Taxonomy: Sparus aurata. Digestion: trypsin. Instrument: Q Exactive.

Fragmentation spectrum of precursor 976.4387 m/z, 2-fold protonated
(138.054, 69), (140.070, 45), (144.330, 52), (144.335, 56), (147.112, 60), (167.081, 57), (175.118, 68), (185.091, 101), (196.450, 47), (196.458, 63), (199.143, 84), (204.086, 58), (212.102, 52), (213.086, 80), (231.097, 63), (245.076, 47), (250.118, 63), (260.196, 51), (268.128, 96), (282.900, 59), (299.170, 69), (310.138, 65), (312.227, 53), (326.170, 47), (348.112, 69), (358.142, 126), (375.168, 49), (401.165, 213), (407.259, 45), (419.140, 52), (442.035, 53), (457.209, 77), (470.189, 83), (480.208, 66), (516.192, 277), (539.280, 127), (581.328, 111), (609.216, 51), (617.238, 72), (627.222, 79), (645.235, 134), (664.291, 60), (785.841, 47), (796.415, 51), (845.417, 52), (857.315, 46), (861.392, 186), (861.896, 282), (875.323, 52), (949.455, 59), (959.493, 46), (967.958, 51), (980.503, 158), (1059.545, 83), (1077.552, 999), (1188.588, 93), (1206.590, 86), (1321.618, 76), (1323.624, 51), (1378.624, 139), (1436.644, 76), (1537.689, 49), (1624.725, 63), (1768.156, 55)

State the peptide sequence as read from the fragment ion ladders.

The precursor appears at m/z 976.4387 with charge 2+; its neutral mass is 1950.863 Da.

Start at 19.018 (water plus a proton) and follow the y series from the C-terminus:
y1 147.112: +128.094 = K
y2 260.196: +113.084 = L/I
y3 407.259: +147.063 = F
y5 581.328: +174.069 = maybe S + S
y ion 796.415: +215.087 = possibly N + T, or Q + S
y ion 980.503: +184.088 = possibly P + S
y ion 1077.552: +97.049 = P
y ion 1206.590: +129.038 = E
y ion 1321.618: +115.028 = D
y ion 1436.644: +115.026 = D
y ion 1537.689: +101.045 = T
y ion 1624.725: +87.036 = S
Beyond the last y ion, up to the whole peptide (MH+): 327.15 = an unread stretch

Beginning at a proton (1.007), read the b ions from the N-terminus:
b2 231.097: +230.090 = possibly E + T, or M + V
b ion 875.323: +644.226 = an unread stretch

Joining the ladders at b 231.097 and y 1624.725: 97.06 = P

Sequence with mass gaps: [230.090]PSTDDEP[184.088][215.087][174.069]FLK. L stands for leucine or isoleucine, which have the same mass.

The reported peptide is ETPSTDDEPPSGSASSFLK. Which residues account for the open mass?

230.090 = ET (calculated 230.090)
184.088 = PS (calculated 184.085)
215.087 = GSA (calculated 215.091)
174.069 = SS (calculated 174.064)
Peptide mass: 1950.869 Da (calculated).

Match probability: 0.99
Assigned peaks: 147.112 y1, 167.081 int PS-H2O, 185.091 int PS, 213.086 b2-H2O, 231.097 b2, 245.076 int DE, 260.196 y2, 310.138 b3-H2O, 401.165 int PSTD, 407.259 y3, 419.140 int STDD, 516.192 int PSTDD, 539.280 y11 2+, 581.328 y5, 645.235 int PSTDDE, 796.415 y8, 857.315 b8-H2O, 861.392 y17 2+, 861.896 y17 2+ isotope, 875.323 b8, 980.503 y10, 1059.545 y11-H2O, 1077.552 y11, 1188.588 y12-H2O, 1206.590 y12, 1321.618 y13, 1436.644 y14, 1537.689 y15, 1624.725 y16